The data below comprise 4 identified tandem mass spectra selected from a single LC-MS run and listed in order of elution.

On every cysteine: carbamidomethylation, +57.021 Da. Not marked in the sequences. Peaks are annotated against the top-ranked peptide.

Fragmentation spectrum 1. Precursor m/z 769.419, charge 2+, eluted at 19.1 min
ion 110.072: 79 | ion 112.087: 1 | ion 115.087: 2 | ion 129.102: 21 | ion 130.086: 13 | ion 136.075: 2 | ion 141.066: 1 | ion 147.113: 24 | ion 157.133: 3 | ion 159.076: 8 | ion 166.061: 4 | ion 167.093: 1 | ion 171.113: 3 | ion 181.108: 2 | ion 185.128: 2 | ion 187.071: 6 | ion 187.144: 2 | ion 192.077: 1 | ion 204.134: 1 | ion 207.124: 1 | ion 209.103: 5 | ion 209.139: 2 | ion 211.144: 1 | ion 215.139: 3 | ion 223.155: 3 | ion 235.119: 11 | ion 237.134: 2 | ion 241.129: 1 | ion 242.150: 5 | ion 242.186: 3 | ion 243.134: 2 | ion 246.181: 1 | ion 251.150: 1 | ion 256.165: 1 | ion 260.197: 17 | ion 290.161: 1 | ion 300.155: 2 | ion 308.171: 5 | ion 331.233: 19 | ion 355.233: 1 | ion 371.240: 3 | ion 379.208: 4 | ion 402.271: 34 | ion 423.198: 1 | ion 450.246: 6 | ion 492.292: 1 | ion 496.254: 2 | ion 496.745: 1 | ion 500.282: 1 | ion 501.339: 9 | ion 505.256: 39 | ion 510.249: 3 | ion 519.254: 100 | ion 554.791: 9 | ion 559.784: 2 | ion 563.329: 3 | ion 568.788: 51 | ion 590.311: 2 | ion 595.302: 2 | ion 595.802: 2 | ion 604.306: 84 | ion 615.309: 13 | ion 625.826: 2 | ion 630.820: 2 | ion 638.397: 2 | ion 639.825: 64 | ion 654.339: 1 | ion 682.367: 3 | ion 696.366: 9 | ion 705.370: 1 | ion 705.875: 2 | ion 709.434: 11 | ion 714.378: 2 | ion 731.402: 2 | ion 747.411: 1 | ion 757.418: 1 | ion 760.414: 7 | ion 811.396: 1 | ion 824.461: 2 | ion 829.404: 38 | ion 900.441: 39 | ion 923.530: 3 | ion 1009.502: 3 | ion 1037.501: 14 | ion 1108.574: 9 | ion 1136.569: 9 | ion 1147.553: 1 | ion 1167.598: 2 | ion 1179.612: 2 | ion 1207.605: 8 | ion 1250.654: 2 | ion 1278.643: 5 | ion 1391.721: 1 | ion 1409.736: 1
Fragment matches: 147.113 [y1 +K]; 260.197 [y2 +L]; 331.233 [y3 +A]; 402.271 [y4 +A]; 501.339 [y5 +V]; 638.397 [y6 +H]; 709.434 [y7 +A]; 824.461 [y8 +D]; 923.530 [y9 +V]; 1167.598 [y11 +ED]; 215.139 [b2 +IT]; 371.240 [b3 +R]; 500.282 [b4 +E]; 615.309 [b5 +D]; 714.378 [b6 +V]; 829.404 [b7 +D]; 900.441 [b8 +A]; 1037.501 [b9 +H]; 519.254 [b9++]; 1136.569 [b10 +V]; 568.788 [b10++]; 1207.605 [b11 +A]; 604.306 [b11++]; 1278.643 [b12 +A]; 639.825 [b12++]; 1391.721 [b13 +L]; 696.366 [b13++]; 129.102 [y1-H2O]; 130.086 [y1-NH3]; 242.186 [y2-H2O]; 811.396 [b7-H2O]; 510.249 [b9-H2O++]; 559.784 [b10-H2O++]; 595.302 [b11-H2O++]; 630.820 [b12-H2O++]; 187.144 [a2]; 1009.502 [a9]; 1108.574 [a10]; 1179.612 [a11]; 1250.654 [a12]; 760.414 [precursor-H2O++]; 157.133 [internal-AL-CO]; 159.076 [internal-DA-CO]; 171.113 [internal-VA]; 181.108 [internal-AH-CO]; 185.128 [internal-AL]; 187.071 [internal-DA]; 209.103 [internal-AH]; 209.139 [internal-HV-CO]; 237.134 [internal-HV]; 242.150 [internal-VAA]; 256.165 [internal-AAL]; 308.171 [internal-AHV]; 355.233 [internal-VAAL]; 379.208 [internal-AHVA]; 423.198 [internal-VDAH]; 110.072 [imm H]; 112.087 [imm R-NH3]; 595.802 [b11-H2O++ isotope]
Assignment: ITREDVDAHVAALK 99%
Modifications: none; Elemental formula: C66H112N20O22; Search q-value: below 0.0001; From protein: Dihydrolipoyllysine-residue succinyltransferase component of 2-oxoglutarate dehydrogenase complex (sucB, B6EHV5)

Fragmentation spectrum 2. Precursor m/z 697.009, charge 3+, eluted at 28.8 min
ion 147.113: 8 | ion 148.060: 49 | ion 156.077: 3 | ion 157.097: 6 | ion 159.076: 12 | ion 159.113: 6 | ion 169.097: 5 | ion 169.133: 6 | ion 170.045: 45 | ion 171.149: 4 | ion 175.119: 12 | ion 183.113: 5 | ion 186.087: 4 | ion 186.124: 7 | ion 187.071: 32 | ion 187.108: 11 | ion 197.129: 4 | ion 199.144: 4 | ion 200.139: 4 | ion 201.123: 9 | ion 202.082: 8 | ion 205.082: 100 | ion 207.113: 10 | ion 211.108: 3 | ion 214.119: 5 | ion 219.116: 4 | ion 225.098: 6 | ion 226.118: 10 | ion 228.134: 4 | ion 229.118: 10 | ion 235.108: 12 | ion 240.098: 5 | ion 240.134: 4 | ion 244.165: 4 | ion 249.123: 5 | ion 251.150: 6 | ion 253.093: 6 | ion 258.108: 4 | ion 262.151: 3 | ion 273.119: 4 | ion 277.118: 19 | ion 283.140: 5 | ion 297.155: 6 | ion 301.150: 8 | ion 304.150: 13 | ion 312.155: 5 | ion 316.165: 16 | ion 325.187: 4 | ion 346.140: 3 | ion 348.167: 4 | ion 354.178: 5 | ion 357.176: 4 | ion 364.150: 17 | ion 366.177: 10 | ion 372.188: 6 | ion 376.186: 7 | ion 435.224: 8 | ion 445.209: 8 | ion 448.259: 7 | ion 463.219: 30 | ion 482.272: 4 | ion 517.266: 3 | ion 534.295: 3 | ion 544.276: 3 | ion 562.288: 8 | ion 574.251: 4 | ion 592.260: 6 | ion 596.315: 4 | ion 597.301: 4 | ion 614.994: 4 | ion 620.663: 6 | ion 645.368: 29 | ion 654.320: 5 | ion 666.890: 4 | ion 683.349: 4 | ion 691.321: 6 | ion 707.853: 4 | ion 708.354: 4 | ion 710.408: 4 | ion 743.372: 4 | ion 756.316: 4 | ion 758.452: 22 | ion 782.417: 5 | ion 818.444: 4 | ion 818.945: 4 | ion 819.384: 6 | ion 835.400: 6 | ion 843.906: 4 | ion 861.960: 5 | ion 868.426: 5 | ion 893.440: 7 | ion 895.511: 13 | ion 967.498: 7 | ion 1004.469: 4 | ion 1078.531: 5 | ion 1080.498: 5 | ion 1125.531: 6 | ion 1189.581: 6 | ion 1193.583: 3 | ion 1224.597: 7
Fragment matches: 148.060 [y1 +E]; 205.082 [y2 +G]; 304.150 [y3 +V]; 517.266 [y5 +NV]; 187.108 [b2 +VS]; 463.219 [b4 +FE]; 562.288 [b5 +V]; 691.321 [b6 +E]; 819.384 [b7 +Q]; 1004.469 [b9 +GQ]; 1189.581 [b11 +KG]; 707.853 [b13++ +PQ]; 743.372 [b14++ +A]; 843.906 [b16++ +SN]; 893.440 [b17++ +V]; 187.071 [y2-H2O]; 169.097 [b2-H2O]; 316.165 [b3-H2O]; 445.209 [b4-H2O]; 544.276 [b5-H2O]; 835.400 [b16-NH3++]; 159.113 [a2]; 435.224 [a4]; 534.295 [a5]; 273.119 [internal-ASN]; 283.140 [internal-GPQ]; 297.155 [internal-PQA]; 301.150 [internal-SNV]; 346.140 [internal-SFE-H2O]; 354.178 [internal-GPQA]; 357.176 [internal-VEQ]; 364.150 [internal-SFE]; 372.188 [internal-ASNV]; 376.186 [internal-FEV]; 597.301 [internal-PQASNV]; 708.354 [b13++ isotope]
Assignment: VSFEVEQGQKGPQASNVVGE 99%
Modifications: none; Elemental formula: C89H141N25O33; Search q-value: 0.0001; From protein: Cold shock protein (cspV, B6EP01)

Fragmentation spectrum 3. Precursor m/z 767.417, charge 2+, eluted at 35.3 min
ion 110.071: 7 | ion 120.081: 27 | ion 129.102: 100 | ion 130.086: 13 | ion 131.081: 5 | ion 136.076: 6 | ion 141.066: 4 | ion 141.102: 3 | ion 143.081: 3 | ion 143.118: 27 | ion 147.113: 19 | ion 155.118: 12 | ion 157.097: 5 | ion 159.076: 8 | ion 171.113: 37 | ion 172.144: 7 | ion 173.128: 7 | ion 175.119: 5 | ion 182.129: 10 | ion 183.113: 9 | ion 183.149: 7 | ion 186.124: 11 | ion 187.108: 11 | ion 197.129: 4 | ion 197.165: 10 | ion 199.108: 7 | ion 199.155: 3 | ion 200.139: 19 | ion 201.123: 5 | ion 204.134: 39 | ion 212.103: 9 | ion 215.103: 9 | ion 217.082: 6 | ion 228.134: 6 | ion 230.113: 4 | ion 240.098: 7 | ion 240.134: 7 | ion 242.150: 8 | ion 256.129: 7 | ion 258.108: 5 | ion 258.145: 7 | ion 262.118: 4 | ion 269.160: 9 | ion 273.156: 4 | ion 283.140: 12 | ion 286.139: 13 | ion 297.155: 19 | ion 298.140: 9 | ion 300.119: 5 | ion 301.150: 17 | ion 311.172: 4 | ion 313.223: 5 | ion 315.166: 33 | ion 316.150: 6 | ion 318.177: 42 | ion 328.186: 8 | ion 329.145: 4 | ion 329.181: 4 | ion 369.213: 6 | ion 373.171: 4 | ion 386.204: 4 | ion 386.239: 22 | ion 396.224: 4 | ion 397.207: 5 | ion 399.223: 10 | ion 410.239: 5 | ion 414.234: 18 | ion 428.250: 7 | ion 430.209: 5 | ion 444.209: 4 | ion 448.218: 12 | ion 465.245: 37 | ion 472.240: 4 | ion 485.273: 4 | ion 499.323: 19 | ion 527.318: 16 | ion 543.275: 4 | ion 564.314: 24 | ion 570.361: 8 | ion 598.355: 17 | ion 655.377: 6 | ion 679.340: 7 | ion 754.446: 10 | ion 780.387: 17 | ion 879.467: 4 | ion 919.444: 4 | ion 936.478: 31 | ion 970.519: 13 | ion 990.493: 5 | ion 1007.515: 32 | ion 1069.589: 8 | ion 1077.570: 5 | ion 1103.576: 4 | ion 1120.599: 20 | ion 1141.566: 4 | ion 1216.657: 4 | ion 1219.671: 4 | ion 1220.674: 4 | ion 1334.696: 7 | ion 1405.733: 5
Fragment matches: 147.113 [y1 +K]; 204.134 [y2 +G]; 318.177 [y3 +N]; 465.245 [y4 +F]; 564.314 [y5 +V]; 679.340 [y6 +D]; 780.387 [y7 +T]; 936.478 [y9 +GV]; 1007.515 [y10 +A]; 1120.599 [y11 +L]; 1219.671 [y12 +V]; 1334.696 [y13 +D]; 1405.733 [y14 +A]; 200.139 [b2 +KA]; 315.166 [b3 +D]; 414.234 [b4 +V]; 527.318 [b5 +L]; 598.355 [b6 +A]; 655.377 [b7 +G]; 754.446 [b8 +V]; 428.250 [b9++ +T]; 970.519 [b10 +D]; 1069.589 [b11 +V]; 1216.657 [b12 +F]; 129.102 [y1-H2O]; 130.086 [y1-NH3]; 186.124 [y2-H2O]; 187.108 [y2-NH3]; 301.150 [y3-NH3]; 448.218 [y4-NH3]; 919.444 [y9-NH3]; 990.493 [y10-NH3]; 1103.576 [y11-NH3]; 182.129 [b2-H2O]; 183.113 [b2-NH3]; 297.155 [b3-H2O]; 298.140 [b3-NH3]; 396.224 [b4-H2O]; 397.207 [b4-NH3]; 369.213 [b8-NH3++]; 172.144 [a2]; 386.239 [a4]; 499.323 [a5]; 570.361 [a6]; 157.097 [internal-GV]; 173.128 [internal-VT-CO]; 201.123 [internal-VT]; 215.103 [internal-DV]; 217.082 [internal-TD]; 228.134 [internal-AGV]; 240.134 [internal-GVT-H2O]; 242.150 [internal-LAG]; 258.145 [internal-GVT]; 262.118 [internal-FN]; 286.139 [internal-ADV]; 316.150 [internal-VTD]; 328.186 [internal-DVL]; 329.181 [internal-AGVT]; 373.171 [internal-GVTD]; 399.223 [internal-ADVL]; 120.081 [imm F]; 1220.674 [y12 isotope]
Assignment: KADVLAGVTDVFNGK 99%
Modifications: none; Elemental formula: C68H112N18O22; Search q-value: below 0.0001; From protein: Peptidyl-prolyl cis-trans isomerase (fkpA, B6EPR0)

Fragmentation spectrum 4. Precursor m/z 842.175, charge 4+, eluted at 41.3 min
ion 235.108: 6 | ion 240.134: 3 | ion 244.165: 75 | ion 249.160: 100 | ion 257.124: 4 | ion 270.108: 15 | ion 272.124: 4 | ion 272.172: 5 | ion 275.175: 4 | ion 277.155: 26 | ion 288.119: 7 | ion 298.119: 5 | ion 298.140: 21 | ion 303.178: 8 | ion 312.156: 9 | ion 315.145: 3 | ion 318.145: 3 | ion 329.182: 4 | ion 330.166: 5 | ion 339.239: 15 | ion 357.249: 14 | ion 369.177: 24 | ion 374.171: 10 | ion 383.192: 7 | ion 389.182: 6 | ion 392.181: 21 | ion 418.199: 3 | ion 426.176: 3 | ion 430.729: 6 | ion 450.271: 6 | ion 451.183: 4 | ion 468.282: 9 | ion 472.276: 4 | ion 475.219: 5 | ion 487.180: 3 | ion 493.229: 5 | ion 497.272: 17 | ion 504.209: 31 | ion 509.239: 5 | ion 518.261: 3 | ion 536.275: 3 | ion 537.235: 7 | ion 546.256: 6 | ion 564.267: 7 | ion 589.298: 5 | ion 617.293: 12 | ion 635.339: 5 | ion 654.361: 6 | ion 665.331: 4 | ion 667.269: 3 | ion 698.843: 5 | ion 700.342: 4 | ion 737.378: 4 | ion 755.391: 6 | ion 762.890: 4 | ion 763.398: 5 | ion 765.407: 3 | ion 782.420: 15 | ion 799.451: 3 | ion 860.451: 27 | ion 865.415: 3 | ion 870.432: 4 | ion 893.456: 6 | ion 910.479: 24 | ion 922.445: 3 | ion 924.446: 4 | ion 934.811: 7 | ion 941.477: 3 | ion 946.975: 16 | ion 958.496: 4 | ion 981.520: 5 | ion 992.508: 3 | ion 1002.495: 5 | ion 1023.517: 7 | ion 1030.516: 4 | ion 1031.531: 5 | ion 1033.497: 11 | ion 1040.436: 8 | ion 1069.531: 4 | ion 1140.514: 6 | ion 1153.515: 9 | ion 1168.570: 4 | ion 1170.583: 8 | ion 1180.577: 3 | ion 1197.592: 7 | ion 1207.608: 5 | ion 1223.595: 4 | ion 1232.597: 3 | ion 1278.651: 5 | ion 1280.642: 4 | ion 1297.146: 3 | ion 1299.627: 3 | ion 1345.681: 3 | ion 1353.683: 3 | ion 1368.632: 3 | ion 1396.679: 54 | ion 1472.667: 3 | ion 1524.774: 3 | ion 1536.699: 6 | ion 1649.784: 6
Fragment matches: 244.165 [y2 +PK]; 357.249 [y3 +I]; 472.276 [y4 +D]; 635.339 [y5 +Y]; 763.398 [y6 +Q]; 860.451 [y7 +P]; 430.729 [y7++]; 1023.517 [y8 +Y]; 1170.583 [y9 +F]; 1299.627 [y10 +E]; 1396.679 [y11 +P]; 698.843 [y11++]; 1524.774 [y12 +K]; 762.890 [y12++]; 946.975 [y16++]; 1232.597 [y20++]; 934.811 [y23+++ +PLK]; 958.496 [y24+++ +A]; 1030.516 [y26+++ +DT]; 277.155 [b2 +YL]; 392.181 [b3 +D]; 493.229 [b4 +T]; 564.267 [b5 +A]; 1345.681 [b11]; 737.378 [b12++ +Q]; 339.239 [y3-H2O]; 1002.495 [y17-NH3++]; 1223.595 [y20-H2O++]; 374.171 [b3-H2O]; 475.219 [b4-H2O]; 546.256 [b5-H2O]; 249.160 [a2]; 536.275 [a5]; 257.124 [internal-QQ]; 270.108 [internal-DTA-H2O]; 272.124 [internal-AEA]; 288.119 [internal-DTA]; 298.140 [internal-PAE]; 312.156 [internal-LDT-H2O]; 315.145 [internal-WQ]; 329.182 [internal-EAK]; 330.166 [internal-LDT]; 369.177 [internal-PAEA]; 389.182 [internal-YPQ]; 468.282 [internal-PLKE]; 497.272 [internal-PAEAK]; 504.209 [internal-PQYD]; 537.235 [internal-PEFY]; 617.293 [internal-PQYDI]; 654.361 [internal-PLKEW]; 782.420 [internal-PLKEWQ]
Assignment: YLDTAPLKEWQQPAEAKPEFYPQYDIPK 99%
Modifications: none; Elemental formula: C159H229N35O46; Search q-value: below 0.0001; From protein: Outer membrane protein assembly factor BamC (bamC, B6EJT1)

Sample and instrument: Taxonomy: Aliivibrio salmonicida LFI1238. The protein sample was treated with trypsin for digestion. Setup: Q Exactive, HCD.